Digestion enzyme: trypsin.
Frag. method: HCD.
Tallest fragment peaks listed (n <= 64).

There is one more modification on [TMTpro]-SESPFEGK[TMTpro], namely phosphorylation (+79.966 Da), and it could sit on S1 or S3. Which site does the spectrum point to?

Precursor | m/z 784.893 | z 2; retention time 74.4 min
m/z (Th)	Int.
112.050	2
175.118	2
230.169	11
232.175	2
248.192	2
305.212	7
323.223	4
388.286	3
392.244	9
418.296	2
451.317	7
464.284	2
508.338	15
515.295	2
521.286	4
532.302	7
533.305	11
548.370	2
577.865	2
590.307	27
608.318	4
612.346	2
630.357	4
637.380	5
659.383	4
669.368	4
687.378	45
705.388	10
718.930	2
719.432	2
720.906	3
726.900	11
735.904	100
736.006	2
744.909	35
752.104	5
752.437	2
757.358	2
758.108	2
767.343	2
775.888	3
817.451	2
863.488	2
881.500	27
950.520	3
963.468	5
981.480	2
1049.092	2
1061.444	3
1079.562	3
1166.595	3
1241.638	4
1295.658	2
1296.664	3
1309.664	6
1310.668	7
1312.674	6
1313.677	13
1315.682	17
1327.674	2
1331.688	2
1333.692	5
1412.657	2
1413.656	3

S3 is the modified position, so the peptide reads [TMTpro]-SES[Phospho]PFEGK[TMTpro]. Ion evidence (b1+ at 392.244 and b2+ at 521.286) fits S3, not S1.

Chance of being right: 99%
Labelled peaks:
451.317  y1+
508.338  y2+
637.380  y3+
881.500  y5+
392.244  b1+
521.286  b2+
1061.444  b6+
863.488  y5-H2O+
950.520  y6-H3PO4+
1079.562  y7-H3PO4+
590.307  b3-H3PO4+
963.468  b6-H3PO4+
735.904  parent-H3PO4++
775.888  parent-H2O++
305.212  tag ion